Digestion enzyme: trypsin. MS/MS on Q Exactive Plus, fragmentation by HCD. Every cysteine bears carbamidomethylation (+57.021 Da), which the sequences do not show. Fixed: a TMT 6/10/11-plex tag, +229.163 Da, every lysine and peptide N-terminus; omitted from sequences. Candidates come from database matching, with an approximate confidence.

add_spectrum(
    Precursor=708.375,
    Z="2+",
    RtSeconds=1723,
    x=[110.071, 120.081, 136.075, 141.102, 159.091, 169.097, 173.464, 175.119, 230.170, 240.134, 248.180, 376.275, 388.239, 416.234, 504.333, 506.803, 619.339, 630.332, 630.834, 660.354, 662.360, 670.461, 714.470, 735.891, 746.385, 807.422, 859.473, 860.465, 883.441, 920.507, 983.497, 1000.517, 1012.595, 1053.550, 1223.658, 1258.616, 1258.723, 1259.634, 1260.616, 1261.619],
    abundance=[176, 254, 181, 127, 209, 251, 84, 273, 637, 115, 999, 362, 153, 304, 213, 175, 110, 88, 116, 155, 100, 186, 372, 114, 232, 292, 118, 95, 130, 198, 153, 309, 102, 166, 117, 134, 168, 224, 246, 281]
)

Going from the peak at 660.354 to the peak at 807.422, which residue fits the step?
The spacing comes out at 147.068. That corresponds to phenylalanine (F), residue mass 147.068.

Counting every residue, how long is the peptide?
10 residues in total.

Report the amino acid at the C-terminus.
Arginine, R.

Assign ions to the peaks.
175.12: y1 +R
1000.52: y8
416.23: b2 +GE
660.35: b4 +PF
807.42: b5 +F
920.51: b6 +L
983.50: y8-NH3
388.24: a2
120.08: imm F
136.08: imm Y
230.17: whole tag

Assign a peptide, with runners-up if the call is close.
GEPFFLYTGR
Match probability: 0.99

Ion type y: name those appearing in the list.
y1 and y8.

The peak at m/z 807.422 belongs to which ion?
The ion observed at m/z 807.422 is b5. It represents the first 5 residues (GEPFF), charge 1+.